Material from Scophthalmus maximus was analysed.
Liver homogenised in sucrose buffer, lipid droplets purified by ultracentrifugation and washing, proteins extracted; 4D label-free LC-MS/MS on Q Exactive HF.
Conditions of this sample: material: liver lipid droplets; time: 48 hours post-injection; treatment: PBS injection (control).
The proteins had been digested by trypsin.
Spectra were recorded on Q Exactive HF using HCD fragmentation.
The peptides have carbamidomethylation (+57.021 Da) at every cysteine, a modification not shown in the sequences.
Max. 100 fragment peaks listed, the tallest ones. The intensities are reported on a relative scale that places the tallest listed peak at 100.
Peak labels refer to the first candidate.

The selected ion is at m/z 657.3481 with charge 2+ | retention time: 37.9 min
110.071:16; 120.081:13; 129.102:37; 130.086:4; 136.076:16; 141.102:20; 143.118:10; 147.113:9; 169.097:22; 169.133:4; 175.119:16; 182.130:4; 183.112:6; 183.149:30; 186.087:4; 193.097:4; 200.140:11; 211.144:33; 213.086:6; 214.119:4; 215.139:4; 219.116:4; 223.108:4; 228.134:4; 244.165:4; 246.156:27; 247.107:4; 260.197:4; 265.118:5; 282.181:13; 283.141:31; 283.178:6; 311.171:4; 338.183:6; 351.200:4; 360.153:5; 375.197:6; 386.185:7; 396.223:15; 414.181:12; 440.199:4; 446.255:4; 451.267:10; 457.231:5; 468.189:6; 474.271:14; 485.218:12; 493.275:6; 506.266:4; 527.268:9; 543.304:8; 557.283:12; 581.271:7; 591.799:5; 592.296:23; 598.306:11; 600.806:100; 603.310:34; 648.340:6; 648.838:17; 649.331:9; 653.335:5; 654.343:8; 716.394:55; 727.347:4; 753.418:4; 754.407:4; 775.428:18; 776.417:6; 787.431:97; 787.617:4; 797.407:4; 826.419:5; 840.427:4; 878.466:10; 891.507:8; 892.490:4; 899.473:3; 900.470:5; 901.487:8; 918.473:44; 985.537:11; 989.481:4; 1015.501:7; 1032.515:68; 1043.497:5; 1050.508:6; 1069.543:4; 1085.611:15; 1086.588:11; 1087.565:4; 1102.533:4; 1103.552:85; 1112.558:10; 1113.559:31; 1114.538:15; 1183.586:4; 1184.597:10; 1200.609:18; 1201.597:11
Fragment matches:
m/z 175.119: y_1
m/z 246.156: y_2
m/z 375.197: y_3
m/z 474.271: y_4
m/z 603.310: y_5
m/z 716.394: y_6
m/z 787.431: y_7
m/z 918.473: y_8
m/z 1032.515: y_9
m/z 1103.552: y_10
m/z 1200.609: y_11
m/z 600.806: y_11++
m/z 211.144: b_2
m/z 282.181: b_3
m/z 396.223: b_4
m/z 527.268: b_5
m/z 598.306: b_6
m/z 840.427: b_8
m/z 900.470: y_8-H2O
m/z 1183.586: y_11-NH3
m/z 591.799: y_11-H2O++
m/z 592.296: y_11-NH3++
m/z 581.271: b_6-NH3
m/z 183.149: a_2
m/z 648.340: precursor-H2O++
m/z 648.838: precursor-NH3++
m/z 141.102: PA-CO internal
m/z 169.097: PA internal
m/z 186.087: AN internal
m/z 283.141: PAN internal
m/z 414.181: PANM internal
m/z 485.218: PANMA internal
Possible peptides:
- LPANMALEVEAR 0.99
Molecular formula: C56H96N16O18S
Precursor error: +0.6 ppm
Matched intensity: 62%
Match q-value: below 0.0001
Observed mass: 1312.682 Da
Order taken from the database: none